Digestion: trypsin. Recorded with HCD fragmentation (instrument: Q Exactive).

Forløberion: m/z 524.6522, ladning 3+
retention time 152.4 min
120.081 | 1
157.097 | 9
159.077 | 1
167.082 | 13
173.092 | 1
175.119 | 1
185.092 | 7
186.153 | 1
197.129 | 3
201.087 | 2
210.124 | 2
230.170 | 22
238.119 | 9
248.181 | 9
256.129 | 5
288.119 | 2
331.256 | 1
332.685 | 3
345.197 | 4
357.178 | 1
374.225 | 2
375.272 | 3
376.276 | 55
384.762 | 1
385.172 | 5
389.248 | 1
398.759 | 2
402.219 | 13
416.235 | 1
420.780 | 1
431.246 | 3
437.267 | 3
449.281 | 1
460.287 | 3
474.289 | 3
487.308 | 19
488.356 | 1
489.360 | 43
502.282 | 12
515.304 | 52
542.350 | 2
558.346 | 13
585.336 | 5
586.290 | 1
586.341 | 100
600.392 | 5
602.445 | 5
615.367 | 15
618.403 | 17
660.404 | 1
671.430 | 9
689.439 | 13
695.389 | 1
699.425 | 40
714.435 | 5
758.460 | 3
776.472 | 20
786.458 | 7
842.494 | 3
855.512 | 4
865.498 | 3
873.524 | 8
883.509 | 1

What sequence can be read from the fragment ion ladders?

Precursor neutral mass is 1570.935 Da (m/z 524.6522, charge state 3+).

y series, read from the C-terminus, beginning at water plus a proton (19.018):
y1 376.276: +357.258 = K(+229.16)
y2 489.360: +113.084 = L/I
y3 618.403: +129.043 = E
y4 689.439: +71.036 = A
y5 776.472: +87.033 = S
y6 873.524: +97.052 = P
From the final y ion to the whole peptide (MH+): 698.42 = a stretch that the mass alone does not identify

b ladder, read from the N-terminal end, beginning with a proton (1.007):
b1 345.197: +344.190 = D with the terminal +229.16
b2 402.219: +57.022 = G
b3 515.304: +113.085 = L/I
b4 586.341: +71.037 = A
b5 699.425: +113.084 = L/I
b7 883.509: +184.084 = a gap (could be P + S, in either order)

Peptide match (tmt)-DGLALPSAELK(tmt); calc. mass 1570.934 Da. The steps do not tell L from I, so the letters chosen there are not shown by the ladders.

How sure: 0.99
Peak identities:
- 157.097: internal PS-CO
- 159.077: internal SA
- 167.082: internal PS-H2O
- 173.092: internal AE-CO
- 185.092: internal PS
- 201.087: internal AE
- 230.170: tag ion
- 238.119: internal PSA-H2O
- 256.129: internal PSA
- 288.119: internal SAE
- 345.197: b1+
- 374.225: a2+
- 376.276: y1+
- 385.172: internal PSAE
- 402.219: b2+
- 437.267: y6++
- 487.308: a3+
- 489.360: y2+
- 515.304: b3+
- 558.346: a4+
- 586.341: b4+
- 600.392: y3-H2O+
- 618.403: y3+
- 671.430: y4-H2O+
- 689.439: y4+
- 699.425: b5+
- 758.460: y5-H2O+
- 776.472: y5+
- 855.512: y6-H2O+
- 865.498: b7-H2O+
- 873.524: y6+
- 883.509: b7+